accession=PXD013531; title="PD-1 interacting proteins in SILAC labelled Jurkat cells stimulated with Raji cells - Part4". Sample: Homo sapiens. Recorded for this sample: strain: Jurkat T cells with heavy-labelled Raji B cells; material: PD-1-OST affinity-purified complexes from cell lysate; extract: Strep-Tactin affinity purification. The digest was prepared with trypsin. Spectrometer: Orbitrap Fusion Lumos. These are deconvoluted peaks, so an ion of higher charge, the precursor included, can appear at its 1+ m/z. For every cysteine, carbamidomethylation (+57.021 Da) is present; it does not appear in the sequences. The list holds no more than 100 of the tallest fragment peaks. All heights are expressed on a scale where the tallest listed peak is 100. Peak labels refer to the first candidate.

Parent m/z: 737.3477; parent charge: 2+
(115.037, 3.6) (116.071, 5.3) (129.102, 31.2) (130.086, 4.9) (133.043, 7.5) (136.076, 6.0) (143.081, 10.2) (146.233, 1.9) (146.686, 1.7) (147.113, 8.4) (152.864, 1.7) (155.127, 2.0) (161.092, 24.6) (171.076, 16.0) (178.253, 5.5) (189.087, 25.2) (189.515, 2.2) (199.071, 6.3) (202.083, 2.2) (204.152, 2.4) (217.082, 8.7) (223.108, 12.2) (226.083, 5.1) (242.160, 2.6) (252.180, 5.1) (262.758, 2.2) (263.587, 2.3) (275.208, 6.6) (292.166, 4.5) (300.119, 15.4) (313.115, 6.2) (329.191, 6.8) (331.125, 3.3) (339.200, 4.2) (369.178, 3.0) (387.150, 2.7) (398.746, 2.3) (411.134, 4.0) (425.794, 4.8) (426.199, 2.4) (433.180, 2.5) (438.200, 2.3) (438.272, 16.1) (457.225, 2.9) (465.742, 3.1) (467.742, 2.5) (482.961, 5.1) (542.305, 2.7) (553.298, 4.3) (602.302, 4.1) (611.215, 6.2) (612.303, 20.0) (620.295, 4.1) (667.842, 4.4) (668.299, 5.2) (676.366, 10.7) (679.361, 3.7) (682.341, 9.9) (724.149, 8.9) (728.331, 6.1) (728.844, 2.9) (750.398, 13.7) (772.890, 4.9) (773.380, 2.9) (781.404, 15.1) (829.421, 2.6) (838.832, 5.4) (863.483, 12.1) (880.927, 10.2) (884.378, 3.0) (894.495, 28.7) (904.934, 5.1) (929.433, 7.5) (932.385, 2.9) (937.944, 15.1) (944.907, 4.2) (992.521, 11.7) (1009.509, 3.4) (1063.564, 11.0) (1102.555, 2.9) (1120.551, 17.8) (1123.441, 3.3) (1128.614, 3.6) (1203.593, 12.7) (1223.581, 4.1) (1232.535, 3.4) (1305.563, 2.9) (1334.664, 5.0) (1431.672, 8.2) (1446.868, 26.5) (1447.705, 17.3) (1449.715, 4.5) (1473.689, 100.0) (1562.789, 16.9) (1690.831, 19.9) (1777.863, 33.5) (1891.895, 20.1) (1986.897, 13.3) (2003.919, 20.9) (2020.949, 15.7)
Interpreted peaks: 155.127: y1, 242.160: y2, 329.191: y3, 542.305: y5, 679.361: y6, 750.398: y7, 863.483: y8, 992.521: y9, 1063.564: y10, 1223.581: y11, 612.303: y11++, 411.134: b3, 611.215: b5, 932.385: b8, 1232.535: b11, 223.108: a2, 728.844: parent-NH3++, 1473.689: parent, 133.043: C(cam) immonium, 136.076: Y immonium
Match: SYCAEIAHNVSSK[Label:13C(6)15N(2)]
Confidence: highly likely, 90%
Calculated mass: 1472.6809 Da; Error: -0.1 ppm; Intensity explained: 26%; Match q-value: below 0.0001; Protein match: Large ribosomal subunit protein eL32 (RPL32, P62910); Species: Homo sapiens; Precursor neutral mass: 1472.681 Da; Stretches of unproven order: S1-Y2, N9-V10